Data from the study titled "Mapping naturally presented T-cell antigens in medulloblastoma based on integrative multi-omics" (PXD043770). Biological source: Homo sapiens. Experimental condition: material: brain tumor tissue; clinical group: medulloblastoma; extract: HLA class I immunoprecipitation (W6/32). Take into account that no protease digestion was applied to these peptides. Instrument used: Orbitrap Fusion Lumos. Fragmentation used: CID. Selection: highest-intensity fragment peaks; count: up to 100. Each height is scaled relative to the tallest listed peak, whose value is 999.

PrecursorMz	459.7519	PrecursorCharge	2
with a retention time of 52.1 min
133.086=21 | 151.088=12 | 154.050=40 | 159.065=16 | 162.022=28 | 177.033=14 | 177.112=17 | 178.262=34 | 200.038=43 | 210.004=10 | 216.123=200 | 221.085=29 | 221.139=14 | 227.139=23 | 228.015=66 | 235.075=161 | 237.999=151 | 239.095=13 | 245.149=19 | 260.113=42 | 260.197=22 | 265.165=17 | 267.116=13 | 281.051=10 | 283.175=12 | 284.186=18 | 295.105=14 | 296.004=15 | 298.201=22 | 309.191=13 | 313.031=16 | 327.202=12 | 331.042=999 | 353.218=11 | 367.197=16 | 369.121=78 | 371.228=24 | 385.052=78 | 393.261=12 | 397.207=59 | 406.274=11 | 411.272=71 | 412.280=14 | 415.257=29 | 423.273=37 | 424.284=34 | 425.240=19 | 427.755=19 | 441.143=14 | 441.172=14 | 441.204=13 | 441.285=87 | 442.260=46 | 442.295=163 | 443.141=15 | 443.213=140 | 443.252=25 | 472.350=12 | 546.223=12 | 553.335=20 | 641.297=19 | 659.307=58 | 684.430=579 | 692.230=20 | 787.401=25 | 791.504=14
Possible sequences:
1) SM[Oxidation]PDVLKI, 0.99
Modifications: oxidation on M2
Precursor mass error: +0.0 ppm
Matched intensity: 24%
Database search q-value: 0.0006
Measured neutral mass: 917.489 Da
Order not shown by the fragments: S1-M2, P3-D4
Peak assignments: b2 at 235.075, y2 at 260.197, int(PDVL) at 425.240, p-CH4SO++ at 427.755, y4 at 472.350, b5 at 546.223, int(PDVLK) at 553.335, b6-H2O at 641.297, b6 at 659.307, y6 at 684.430, b7 at 787.401